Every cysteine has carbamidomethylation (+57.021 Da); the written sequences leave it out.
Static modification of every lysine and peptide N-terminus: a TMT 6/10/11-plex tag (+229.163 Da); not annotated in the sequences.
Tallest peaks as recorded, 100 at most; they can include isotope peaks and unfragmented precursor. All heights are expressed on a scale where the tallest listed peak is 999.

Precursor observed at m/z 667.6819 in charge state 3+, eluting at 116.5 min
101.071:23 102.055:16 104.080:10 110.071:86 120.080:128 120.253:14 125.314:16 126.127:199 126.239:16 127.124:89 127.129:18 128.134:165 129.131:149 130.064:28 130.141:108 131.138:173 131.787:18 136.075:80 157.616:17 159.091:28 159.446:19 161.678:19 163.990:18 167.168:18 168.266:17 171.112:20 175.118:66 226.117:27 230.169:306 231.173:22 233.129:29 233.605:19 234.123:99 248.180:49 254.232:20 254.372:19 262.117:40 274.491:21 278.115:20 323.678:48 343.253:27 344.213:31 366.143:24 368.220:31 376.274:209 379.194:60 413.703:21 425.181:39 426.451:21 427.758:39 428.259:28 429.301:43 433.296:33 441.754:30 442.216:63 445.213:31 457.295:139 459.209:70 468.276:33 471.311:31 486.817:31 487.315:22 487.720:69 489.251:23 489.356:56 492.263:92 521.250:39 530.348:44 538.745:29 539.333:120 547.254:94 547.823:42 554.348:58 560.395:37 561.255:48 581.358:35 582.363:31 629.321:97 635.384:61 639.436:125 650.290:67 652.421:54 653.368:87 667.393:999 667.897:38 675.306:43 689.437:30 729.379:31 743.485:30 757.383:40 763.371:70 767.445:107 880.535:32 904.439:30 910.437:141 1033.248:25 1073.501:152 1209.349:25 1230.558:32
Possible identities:
* FDHQCGFLDIYK (prob. 99%)
Monoisotopic mass: 2000.0232 Da | Bond coverage: 10 of 11 | Order taken from the database: F1-D2
Fragment assignments:
- tag ion, 230.169
- y1, 376.274
- tag reporter, 126.127
- tag reporter, 131.138
- tag reporter, 128.134
- tag reporter, 129.131
- immonium F, 120.080
- y2, 539.333
- tag reporter, 130.141
- y4, 767.445
- b3, 629.321
- b2, 492.263
- tag reporter, 127.124
- immonium H, 110.071
- immonium Y, 136.075
- b5++, 459.209
- b6++, 487.720
- b4++, 379.194
- y3, 652.421
- b7++, 561.255
- b9++, 675.306
- b4, 757.383
- y5, 880.535
- immonium Q, 101.071
- tag ion 13C, 231.173
- tag reporter, 127.129

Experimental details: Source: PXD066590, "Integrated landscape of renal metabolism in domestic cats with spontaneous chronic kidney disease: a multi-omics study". Sample species: Felis catus. The sample: material: kidney medulla. The digest was prepared with trypsin. Instrument for these spectra: Orbitrap Fusion Lumos.